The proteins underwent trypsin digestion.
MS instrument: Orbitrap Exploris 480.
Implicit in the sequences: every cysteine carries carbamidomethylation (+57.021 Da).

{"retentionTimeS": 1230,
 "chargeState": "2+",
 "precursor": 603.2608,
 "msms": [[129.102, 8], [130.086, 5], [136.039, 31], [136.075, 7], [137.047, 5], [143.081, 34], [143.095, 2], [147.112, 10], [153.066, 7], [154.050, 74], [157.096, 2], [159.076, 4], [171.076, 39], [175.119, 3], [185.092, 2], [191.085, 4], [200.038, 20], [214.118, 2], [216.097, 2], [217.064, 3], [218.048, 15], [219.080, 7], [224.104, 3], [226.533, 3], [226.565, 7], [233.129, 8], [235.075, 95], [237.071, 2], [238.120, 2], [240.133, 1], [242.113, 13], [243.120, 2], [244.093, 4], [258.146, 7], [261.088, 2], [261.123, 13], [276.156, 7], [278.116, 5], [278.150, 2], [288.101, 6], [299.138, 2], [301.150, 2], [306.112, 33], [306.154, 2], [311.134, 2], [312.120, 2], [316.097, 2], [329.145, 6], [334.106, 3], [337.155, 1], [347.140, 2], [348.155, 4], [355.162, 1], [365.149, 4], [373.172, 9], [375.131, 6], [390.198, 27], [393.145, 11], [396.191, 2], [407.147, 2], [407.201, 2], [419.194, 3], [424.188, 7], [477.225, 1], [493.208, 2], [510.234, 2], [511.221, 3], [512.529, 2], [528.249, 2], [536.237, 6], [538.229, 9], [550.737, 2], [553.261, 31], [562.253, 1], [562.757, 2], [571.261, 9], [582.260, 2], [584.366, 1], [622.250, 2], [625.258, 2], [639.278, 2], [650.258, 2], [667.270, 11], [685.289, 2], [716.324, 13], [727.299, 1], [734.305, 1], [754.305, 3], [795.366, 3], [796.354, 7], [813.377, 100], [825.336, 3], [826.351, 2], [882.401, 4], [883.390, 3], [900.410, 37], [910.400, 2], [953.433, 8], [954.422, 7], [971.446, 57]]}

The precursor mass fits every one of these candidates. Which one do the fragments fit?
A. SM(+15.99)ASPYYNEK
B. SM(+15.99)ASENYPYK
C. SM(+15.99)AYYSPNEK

A, which is SM(+15.99)ASPYYNEK. b and y ions matched: 11 for A, 7 for B and 7 for C.

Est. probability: 99%
Fragment assignments:
* 147.112 = y1
* 276.156 = y2
* 390.198 = y3
* 553.261 = y4
* 716.324 = y5
* 813.377 = y6
* 900.410 = y7
* 971.446 = y8
* 235.075 = b2
* 306.112 = b3
* 393.145 = b4
* 129.102 = y1-H2O
* 130.086 = y1-NH3
* 258.146 = y2-H2O
* 373.172 = y3-NH3
* 536.237 = y4-NH3
* 795.366 = y6-H2O
* 796.354 = y6-NH3
* 882.401 = y7-H2O
* 883.390 = y7-NH3
* 953.433 = y8-H2O
* 954.422 = y8-NH3
* 477.225 = y8-H2O(2+)
* 550.737 = y9-H2O(2+)
* 171.076 = b2-CH4SO
* 217.064 = b2-H2O
* 242.113 = b3-CH4SO
* 288.101 = b3-H2O
* 329.145 = b4-CH4SO
* 375.131 = b4-H2O
* 278.116 = a3
* 365.149 = a4
* 571.261 = precursor-CH4SO(2+)
* 157.096 = internal SP-CO
* 159.076 = internal AS
* 185.092 = internal SP
* 191.085 = internal M(+15.99)A-CO
* 216.097 = internal NE-CO
* 219.080 = internal M(+15.99)A
* 233.129 = internal PY-CO
* 244.093 = internal NE
* 261.123 = internal PY
* 348.155 = internal SPY
* 419.194 = internal ASPY
* 424.188 = internal PYY
* 511.221 = internal SPYY
* 538.229 = internal PYYN
* 667.270 = internal PYYNE
* 136.075 = imm. Y